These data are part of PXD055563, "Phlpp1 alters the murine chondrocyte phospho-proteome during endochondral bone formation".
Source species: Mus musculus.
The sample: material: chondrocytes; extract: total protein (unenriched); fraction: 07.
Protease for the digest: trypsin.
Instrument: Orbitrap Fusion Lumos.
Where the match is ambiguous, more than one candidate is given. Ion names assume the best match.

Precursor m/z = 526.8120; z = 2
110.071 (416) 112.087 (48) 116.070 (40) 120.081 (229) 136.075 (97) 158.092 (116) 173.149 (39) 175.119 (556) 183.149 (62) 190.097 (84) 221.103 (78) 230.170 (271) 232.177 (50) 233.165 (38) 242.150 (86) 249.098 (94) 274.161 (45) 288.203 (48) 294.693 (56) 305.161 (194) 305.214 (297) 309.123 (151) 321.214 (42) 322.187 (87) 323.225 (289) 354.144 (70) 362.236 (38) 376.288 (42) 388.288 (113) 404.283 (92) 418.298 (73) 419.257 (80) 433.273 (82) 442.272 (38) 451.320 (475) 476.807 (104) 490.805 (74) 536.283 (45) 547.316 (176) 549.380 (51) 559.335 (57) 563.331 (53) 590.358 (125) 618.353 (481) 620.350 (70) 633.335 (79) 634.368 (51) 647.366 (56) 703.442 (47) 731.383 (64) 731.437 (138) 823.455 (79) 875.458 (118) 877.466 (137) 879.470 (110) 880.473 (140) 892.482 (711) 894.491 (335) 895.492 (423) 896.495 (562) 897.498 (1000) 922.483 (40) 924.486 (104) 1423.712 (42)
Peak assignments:
y(1) +R 175.119
y(2) +F 322.187
y(5) +GAI 563.331
y(6) +A 634.368
b(1) +[TMTpro]-N 419.257
b(3) +AG 547.316
b(4) +A 618.353
b(5) +I 731.437
y(1)-17 158.092
y(2)-17 305.161
a(4) 590.358
a(5) 703.442
internal GAI 242.150
immonium R-17 112.087
immonium F 120.081
intact tag 305.214
First choice: [TMTpro]-NAGAIFR [99%]
Monoisotopic mass: 1051.6099 Da
Explained intensity: 27%
Protein match: Protein RRP5 homolog (Pdcd11, Q6NS46)
Protein's organism: Mus musculus
Neutral mass: 1051.609 Da
Residues whose order the peaks leave open: none